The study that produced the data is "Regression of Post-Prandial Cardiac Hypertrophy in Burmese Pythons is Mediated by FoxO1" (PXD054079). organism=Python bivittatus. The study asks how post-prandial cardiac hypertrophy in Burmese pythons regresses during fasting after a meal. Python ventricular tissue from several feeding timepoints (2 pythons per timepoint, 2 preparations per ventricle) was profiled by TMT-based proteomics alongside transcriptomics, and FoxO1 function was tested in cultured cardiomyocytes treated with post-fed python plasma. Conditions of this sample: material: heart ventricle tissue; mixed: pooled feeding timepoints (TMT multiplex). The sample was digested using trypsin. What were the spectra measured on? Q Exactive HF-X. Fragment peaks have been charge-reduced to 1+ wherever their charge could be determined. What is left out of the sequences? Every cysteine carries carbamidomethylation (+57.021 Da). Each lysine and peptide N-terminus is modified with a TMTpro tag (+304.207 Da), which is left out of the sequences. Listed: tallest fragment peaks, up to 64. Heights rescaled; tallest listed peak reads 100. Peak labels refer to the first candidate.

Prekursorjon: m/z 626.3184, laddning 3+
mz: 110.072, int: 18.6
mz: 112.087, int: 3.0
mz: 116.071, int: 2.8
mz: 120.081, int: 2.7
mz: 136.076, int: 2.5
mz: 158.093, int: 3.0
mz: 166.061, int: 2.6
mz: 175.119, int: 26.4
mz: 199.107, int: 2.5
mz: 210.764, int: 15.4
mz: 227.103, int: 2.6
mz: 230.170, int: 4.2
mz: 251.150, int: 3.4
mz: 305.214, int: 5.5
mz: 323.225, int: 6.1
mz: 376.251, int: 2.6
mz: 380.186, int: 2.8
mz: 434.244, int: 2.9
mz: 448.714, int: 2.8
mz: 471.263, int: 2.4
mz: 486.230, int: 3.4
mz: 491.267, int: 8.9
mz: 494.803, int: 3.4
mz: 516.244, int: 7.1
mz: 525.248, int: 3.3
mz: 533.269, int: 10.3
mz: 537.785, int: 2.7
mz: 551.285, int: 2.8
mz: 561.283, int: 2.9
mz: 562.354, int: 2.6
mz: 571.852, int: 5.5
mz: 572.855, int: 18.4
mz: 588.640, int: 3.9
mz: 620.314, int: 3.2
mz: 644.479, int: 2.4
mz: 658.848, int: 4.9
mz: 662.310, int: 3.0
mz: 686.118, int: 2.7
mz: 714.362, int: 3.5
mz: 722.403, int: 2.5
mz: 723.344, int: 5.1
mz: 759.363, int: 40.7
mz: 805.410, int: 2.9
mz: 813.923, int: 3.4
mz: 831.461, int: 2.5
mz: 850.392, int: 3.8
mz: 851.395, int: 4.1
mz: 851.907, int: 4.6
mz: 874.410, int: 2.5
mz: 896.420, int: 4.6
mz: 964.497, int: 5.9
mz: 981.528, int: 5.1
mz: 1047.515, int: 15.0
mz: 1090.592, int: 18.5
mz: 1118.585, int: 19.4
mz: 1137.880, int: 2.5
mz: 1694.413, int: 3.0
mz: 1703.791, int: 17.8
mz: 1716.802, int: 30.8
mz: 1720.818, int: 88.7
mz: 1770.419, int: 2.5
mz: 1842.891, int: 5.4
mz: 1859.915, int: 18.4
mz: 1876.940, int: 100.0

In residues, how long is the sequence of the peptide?
It has 12 residues.

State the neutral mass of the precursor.
Applying (m/z − 1.00728) × 3 yields 1875.933 Da.

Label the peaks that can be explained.
mz,ion
175.119,y1 +R
533.269,y4 +TQE
662.310,y5 +E
759.363,y6 +P
380.186,y6 2+
896.420,y7 +H
448.714,y7 2+
434.244,b4 2+
981.528,b5 +N
491.267,b5 2+
1118.585,b6 +H
851.907,b11 2+
158.093,y1-NH3
516.244,y4-NH3
722.403,b3-NH3
964.497,b5-NH3
551.285,b6-NH3 2+
714.362,b9-H2O 2+
1090.592,a6
620.314,precursor-H2O 3+
1876.940,precursor
110.072,imm. H
112.087,imm. R-NH3
120.081,imm. F
305.214,tag ion

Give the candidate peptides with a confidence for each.
1. RMFQNHPETQER | 99%